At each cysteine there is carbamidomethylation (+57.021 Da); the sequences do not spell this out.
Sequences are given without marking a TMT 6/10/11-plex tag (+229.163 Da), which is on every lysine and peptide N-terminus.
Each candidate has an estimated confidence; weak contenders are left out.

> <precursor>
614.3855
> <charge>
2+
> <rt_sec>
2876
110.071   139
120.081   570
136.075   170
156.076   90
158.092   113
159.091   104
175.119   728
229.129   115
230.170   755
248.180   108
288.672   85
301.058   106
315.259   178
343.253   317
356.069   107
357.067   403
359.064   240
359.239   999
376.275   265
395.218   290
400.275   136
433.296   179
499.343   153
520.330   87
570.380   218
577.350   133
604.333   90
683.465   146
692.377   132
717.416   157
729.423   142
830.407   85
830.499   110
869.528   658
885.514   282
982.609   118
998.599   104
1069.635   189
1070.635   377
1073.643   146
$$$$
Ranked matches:
#1 LGVALADLAR (near certain)
Molecular formula: C52[13C]4H99N14[15N]O15
Theoretical neutral mass: 1226.7550 Da
Share of listed intensity explained: 53%
Cleavages seen: 8 of 9
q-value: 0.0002
Order not fixed by the main ion series: A6-D7
Peak annotations:
- 158.092: y1-NH3
- 175.119: y1
- 229.129: y2-NH3
- 230.170: whole tag
- 315.259: a1
- 343.253: b1
- 359.239: y3
- 400.275: b2
- 499.343: b3
- 570.380: b4
- 683.465: b5
- 729.423: y7
- 869.528: b7
- 885.514: y9
- 982.609: b8

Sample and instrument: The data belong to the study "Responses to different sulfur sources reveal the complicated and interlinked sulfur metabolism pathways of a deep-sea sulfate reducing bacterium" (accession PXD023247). Sample source (organism): Oceanidesulfovibrio marinus. Conditions of this sample: run type: fraction series; strain: CS1; material: cells. Digestion of the proteins employed trypsin. Precursors were fragmented using HCD; instrument: Q Exactive Plus.